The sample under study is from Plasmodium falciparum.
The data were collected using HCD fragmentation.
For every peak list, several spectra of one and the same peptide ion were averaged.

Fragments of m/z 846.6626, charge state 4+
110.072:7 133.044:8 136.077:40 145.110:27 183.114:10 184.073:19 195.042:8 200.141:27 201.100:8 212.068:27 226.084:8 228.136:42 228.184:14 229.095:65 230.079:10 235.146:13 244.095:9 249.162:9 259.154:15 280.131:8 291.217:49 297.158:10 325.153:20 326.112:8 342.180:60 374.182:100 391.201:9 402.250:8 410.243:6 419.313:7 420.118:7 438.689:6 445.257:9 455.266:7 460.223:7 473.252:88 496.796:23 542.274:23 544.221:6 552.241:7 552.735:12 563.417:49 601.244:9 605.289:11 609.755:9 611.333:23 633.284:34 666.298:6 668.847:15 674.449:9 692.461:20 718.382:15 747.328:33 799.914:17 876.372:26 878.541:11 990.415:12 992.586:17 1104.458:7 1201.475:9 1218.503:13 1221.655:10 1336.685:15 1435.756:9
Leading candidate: [iTRAQ4plex]-NDVC[Carbamidomethyl]NENNNIINNLYVDNDNWEK[iTRAQ4plex]K[iTRAQ4plex]
ID confidence: 99%
Close rivals: none
Mods: an iTRAQ 4-plex tag on the N-terminus, carbamidomethylation on C4, an iTRAQ 4-plex tag on K23 and an iTRAQ 4-plex tag on K24
Monoisotopic mass: 3382.6214 Da
Labelled peaks: imm C(cam) = 133.044, imm Y = 136.077, cleaved tag = 145.110, internal NI-CO = 200.141, internal NN-CO = 201.100, internal NE-H2O = 226.084, internal NI = 228.136, internal NN = 229.095, internal DN = 230.079, internal NE = 244.095, b1 = 259.154, y1 = 291.217, internal NNI = 342.180, b2 = 374.182, internal NLY = 391.201, internal EK[iTRAQ4plex] = 402.250, a3 = 445.257, internal NNII = 455.266, b3 = 473.252, y5(2+) = 496.796, y2 = 563.417, a4 = 605.289, y7(2+) = 611.333, b4 = 633.284, y8(2+) = 668.847, y3-H2O = 674.449, y3 = 692.461, y9(2+) = 718.382, b5 = 747.328, y10(2+) = 799.914, b6 = 876.372, y4 = 878.541, b7 = 990.415, y5 = 992.586, b8 = 1104.458, b9-NH3 = 1201.475, b9 = 1218.503, y7 = 1221.655, y8 = 1336.685, y9 = 1435.756